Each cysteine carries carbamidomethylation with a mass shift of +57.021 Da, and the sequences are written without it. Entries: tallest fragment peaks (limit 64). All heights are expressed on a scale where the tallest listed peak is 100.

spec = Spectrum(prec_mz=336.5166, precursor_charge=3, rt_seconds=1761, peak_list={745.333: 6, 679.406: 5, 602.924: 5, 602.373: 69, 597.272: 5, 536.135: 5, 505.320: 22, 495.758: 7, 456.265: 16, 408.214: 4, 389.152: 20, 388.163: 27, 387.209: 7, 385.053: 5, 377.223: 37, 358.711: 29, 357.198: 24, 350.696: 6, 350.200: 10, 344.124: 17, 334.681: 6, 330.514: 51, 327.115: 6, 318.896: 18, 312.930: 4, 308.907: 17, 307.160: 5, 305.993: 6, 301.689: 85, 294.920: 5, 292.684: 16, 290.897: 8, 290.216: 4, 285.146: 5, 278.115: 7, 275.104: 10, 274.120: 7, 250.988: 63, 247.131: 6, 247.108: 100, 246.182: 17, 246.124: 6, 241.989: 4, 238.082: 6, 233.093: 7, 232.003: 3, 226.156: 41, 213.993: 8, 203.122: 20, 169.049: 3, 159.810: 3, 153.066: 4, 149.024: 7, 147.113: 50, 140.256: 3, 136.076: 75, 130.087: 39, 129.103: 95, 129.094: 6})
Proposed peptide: QYNPKMVK (firm)
Mass error: +1.0 ppm | Matched intensity: 63% | Bonds covered: 6 of 7 | Protein match: Hypoxanthine-guanine phosphoribosyltransferase (HPRT1, P00492) | Protein positions: 152-159 | Protein's organism: Homo sapiens | Order not fixed by the main ion series: Q1-Y2
Identified fragments: y1-H2O at 129.103; y1-NH3 at 130.087; immonium Y at 136.076; y1 at 147.113; int(PK) at 226.156; y2 at 246.182; b2-H2O at 274.120; b2-NH3 at 275.104; int(YN) at 278.115; y5(2+) at 301.689; b5-H2O(2+) at 307.160; precursor-H2O(3+) at 330.514; y6-NH3(2+) at 350.200; int(PKM) at 357.198; y6(2+) at 358.711; y3 at 377.223; b3-H2O at 388.163; int(PKMV) at 456.265; y4 at 505.320; y5 at 602.373; b6-NH3 at 745.333

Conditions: The sample was obtained from Homo sapiens. Digestion of the proteins employed trypsin. Fragmentation was carried out by HCD.